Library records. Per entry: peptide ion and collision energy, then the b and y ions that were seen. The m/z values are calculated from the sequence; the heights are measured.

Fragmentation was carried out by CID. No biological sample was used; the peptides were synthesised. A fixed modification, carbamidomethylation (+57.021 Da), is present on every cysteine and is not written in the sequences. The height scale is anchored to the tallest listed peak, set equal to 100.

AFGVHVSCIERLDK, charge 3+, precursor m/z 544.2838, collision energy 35
188.116 1 y3^2
219.113 5 b2
262.140 1 y2
266.166 1 y4^2
276.134 6 b3
306.169 1 b6^2
375.203 2 b4
375.224 2 y3
387.229 1 y6^2
429.700 1 b8^2
467.245 1 y7^2
486.242 1 b9^2
510.761 5 y8^2
512.262 4 b5
531.325 3 y4
560.295 7 y9^2
611.330 2 b6
628.814 42 b11^2
628.824 42 y10^2
660.367 2 y5
678.359 6 y11^2
685.356 1 b12^2
698.362 4 b7
706.869 100 y12^2
742.869 24 b13^2
773.452 1 y6
780.404 8 y13^2
858.393 1 b8
933.482 1 y7
971.477 1 b9
1020.514 2 y8
1100.519 1 b10
1119.583 1 y9

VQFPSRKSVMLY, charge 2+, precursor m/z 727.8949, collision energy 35
228.134 30 b2
295.165 11 y2
358.198 4 b6^2
375.203 28 b3
422.245 3 b7^2
426.206 7 y3
472.255 3 b4
492.271 3 y8^2
525.274 4 y4
540.797 31 y9^2
559.287 8 b5
580.816 30 b10^2
612.306 9 y5
614.331 83 y10^2
637.358 100 b11^2
678.361 8 y11^2
715.389 12 b6
740.401 3 y6
843.484 19 b7
896.502 5 y7
930.516 10 b8
983.534 5 y8
1029.584 38 b9
1080.587 64 y9
1160.625 19 b10
1227.655 33 y10
1273.708 4 b11
1355.714 1 y11

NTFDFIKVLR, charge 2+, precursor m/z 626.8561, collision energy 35
175.119 1 y1
216.098 11 b2
288.203 14 y2
314.729 1 y5^2
363.166 6 b3
387.271 31 y3
388.263 16 y6^2
445.777 8 y7^2
478.193 11 b4
483.258 1 b8^2
515.366 50 y4
519.311 100 y8^2
569.835 48 y9^2
628.450 1 y5
738.346 7 b6
775.519 47 y6
866.441 1 b7
890.546 60 y7
965.509 7 b8
1037.614 45 y8
1078.593 7 b9
1138.662 1 y9

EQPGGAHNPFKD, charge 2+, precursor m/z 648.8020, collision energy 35
258.108 8 b2
262.140 3 y2
339.154 1 b7^2
355.161 1 b3
379.185 1 y6^2
396.175 1 b8^2
409.208 1 y3
412.183 1 b4
443.214 1 y8^2
469.204 1 b5
506.261 13 y4
518.236 2 b10^2
520.251 100 y10^2
540.241 2 b6
582.283 13 b11^2
584.281 7 y11^2
620.304 16 y5
677.300 2 b7
757.363 4 y6
791.343 8 b8
828.400 2 y7
885.421 2 y8
888.396 1 b9
942.443 3 y9
1035.464 6 b10
1039.496 52 y10
1167.554 1 y11

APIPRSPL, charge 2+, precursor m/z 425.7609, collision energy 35
132.102 1 y1
169.097 14 b2
229.155 2 y2
268.171 1 b5^2
282.181 19 b3
285.174 2 y5^2
316.187 1 y3
341.716 15 y6^2
360.214 9 b7^2
379.234 1 b4
390.242 26 y7^2
472.288 1 y4
535.335 1 b5
569.341 100 y5
622.367 2 b6
682.425 15 y6
719.420 3 b7
779.477 1 y7

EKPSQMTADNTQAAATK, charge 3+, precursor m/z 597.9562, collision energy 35
231.140 1 y5^2
248.160 25 y2
258.145 6 b2
285.648 1 b5^2
295.169 9 y6^2
319.198 41 y3
345.693 11 y7^2
351.168 2 b6^2
355.198 2 b3
390.235 40 y4
401.692 15 b7^2
402.714 16 y8^2
437.210 19 b8^2
442.230 11 b4
460.228 17 y9^2
461.272 90 y5
494.724 37 b9^2
495.746 20 y10^2
546.270 38 y11^2
570.288 19 b5
589.330 100 y6
602.269 1 b11^2
611.790 12 y12^2
666.298 36 b12^2
675.820 8 y13^2
690.378 57 y7
701.817 30 b13^2
737.336 37 b14^2
772.854 49 b15^2
802.376 16 b7
804.421 50 y8
823.378 18 b16^2
831.909 1 y16^2
873.413 22 b8
919.448 70 y9
988.440 22 b9
990.485 34 y10
1091.533 8 y11
1102.483 10 b10
1203.531 6 b11
1222.573 1 y12
1402.627 1 b13

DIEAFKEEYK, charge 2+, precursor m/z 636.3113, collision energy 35
229.118 19 b2
310.176 70 y2
348.682 1 y5^2
358.161 21 b3
417.206 1 b7^2
422.216 7 y6^2
429.198 24 b4
439.219 9 y3
457.735 10 y7^2
522.256 75 y8^2
568.261 26 y4
576.266 15 b5
578.798 72 y9^2
696.356 37 y5
704.361 2 b6
833.404 15 b7
843.425 64 y6
914.462 67 y7
962.447 100 b8
1043.504 57 y8
1125.510 14 b9

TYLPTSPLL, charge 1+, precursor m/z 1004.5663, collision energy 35
342.239 9 y3
378.202 1 b3
429.271 6 y4
475.255 1 b4
530.318 1 y5
576.303 1 b5
627.371 100 y6
663.335 42 b6
740.455 42 y7
760.388 1 b7
873.472 16 b8
903.519 1 y8

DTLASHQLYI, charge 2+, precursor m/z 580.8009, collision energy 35
217.082 3 b2
295.165 50 y2
313.151 2 b6^2
330.166 6 b3
337.187 2 y5^2
377.180 5 b7^2
401.203 5 b4
408.249 4 y3
416.222 3 y7^2
433.722 11 b8^2
472.764 11 y8^2
488.235 14 b5
515.254 96 b9^2
523.287 23 y9^2
536.308 17 y4
625.294 8 b6
673.367 10 y5
753.353 11 b7
760.399 15 y6
831.436 10 y7
866.437 100 b8
944.520 3 y8
1029.500 56 b9
1045.568 1 y9

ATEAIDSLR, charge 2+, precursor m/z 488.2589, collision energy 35
173.092 20 b2
175.119 12 y1
245.635 1 y4^2
288.203 10 y2
302.135 20 b3
302.177 20 y5^2
373.172 53 b4
375.235 62 y3
402.217 37 y7^2
452.740 19 y8^2
486.256 1 b5
490.262 1 y4
601.283 16 b6
603.346 100 y5
674.383 85 y6
688.315 5 b7
801.399 6 b8
803.426 92 y7
904.473 1 y8

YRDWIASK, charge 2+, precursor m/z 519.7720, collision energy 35
147.113 1 y1
234.145 28 y2
305.182 26 y3
320.172 7 b2
367.685 1 b5^2
403.203 1 b6^2
418.266 6 y4
435.199 36 b3
438.240 3 y7^2
446.719 1 b7^2
604.345 32 y5
621.278 10 b4
719.372 15 y6
734.362 52 b5
805.399 100 b6
875.473 7 y7
892.431 53 b7

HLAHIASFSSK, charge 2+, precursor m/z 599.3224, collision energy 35
234.145 4 y2
251.150 40 b2
278.142 1 y5^2
321.177 5 y3
322.187 10 b3
365.703 1 b7^2
370.203 1 y7^2
438.732 5 y8^2
439.238 2 b8^2
459.246 8 b4
468.245 9 y4
474.251 4 y9^2
482.754 8 b9^2
526.270 4 b10^2
530.793 22 y10^2
555.277 20 y5
572.330 21 b5
626.314 24 y6
643.367 9 b6
730.399 3 b7
739.398 16 y7
876.457 40 y8
877.468 20 b8
947.495 100 y9
964.500 3 b9
1051.532 4 b10
1060.579 13 y10

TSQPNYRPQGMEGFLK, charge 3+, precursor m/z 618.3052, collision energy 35
189.087 1 b2
204.136 1 y3^2
260.197 1 y2
297.168 1 y5^2
317.146 2 b3
391.199 1 y7^2
407.265 1 y3
414.198 1 b4
424.206 1 b7^2
455.229 1 y8^2
464.287 1 y4
503.755 2 y9^2
528.241 1 b5
536.762 1 b9^2
565.273 1 b10^2
581.805 3 y10^2
593.329 1 y5
663.337 2 y11^2
691.305 1 b6
695.314 1 b12^2
720.359 2 y12^2
723.825 1 b13^2
724.370 1 y6
768.885 100 y13^2
781.391 2 y7
797.359 1 b14^2
832.914 11 y14^2
847.406 1 b7
853.901 1 b15^2
876.430 2 y15^2
909.450 1 y8
944.458 1 b8
1006.503 1 y9
1072.517 1 b9

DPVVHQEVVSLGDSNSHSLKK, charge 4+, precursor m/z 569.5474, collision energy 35
213.087 4 b2
238.166 1 y4^2
275.208 2 y2
300.835 1 y8^3
312.155 5 b3
338.674 2 b6^2
339.177 3 y9^3
350.211 1 y6^2
358.184 4 y10^3
388.292 1 y3
403.196 7 b7^2
407.233 2 y7^2
411.224 5 b4
424.890 6 y12^3
450.749 8 y8^2
452.730 23 b8^2
457.912 10 y13^3
475.324 6 y4
490.935 7 y14^3
502.264 27 b9^2
508.262 15 y9^2
533.949 18 y15^3
536.773 100 y10^2
545.780 23 b10^2
548.283 27 b5
593.315 29 y11^2
602.322 13 b11^2
612.383 7 y5
622.322 21 y17^3
630.833 5 b12^2
636.831 72 y12^2
655.345 49 y18^3
667.661 10 b19^3
676.341 8 b6
686.365 54 y13^2
688.346 58 b13^2
688.367 58 y19^3
699.415 6 y6
710.359 6 b20^3
720.718 7 y20^3
731.862 17 b14^2
735.899 11 y14^2
788.884 7 b15^2
800.420 4 y15^2
805.384 15 b7
813.458 5 y7
832.400 1 b16^2
864.450 4 y16^2
900.490 1 y8
904.452 12 b8
932.979 1 y17^2
944.445 1 b18^2
982.513 2 y18^2
1000.987 1 b19^2
1003.521 3 b9
1015.517 1 y9
1032.048 1 y19^2
1072.538 2 y10
1090.553 2 b10
1203.637 1 b11
1375.685 1 b13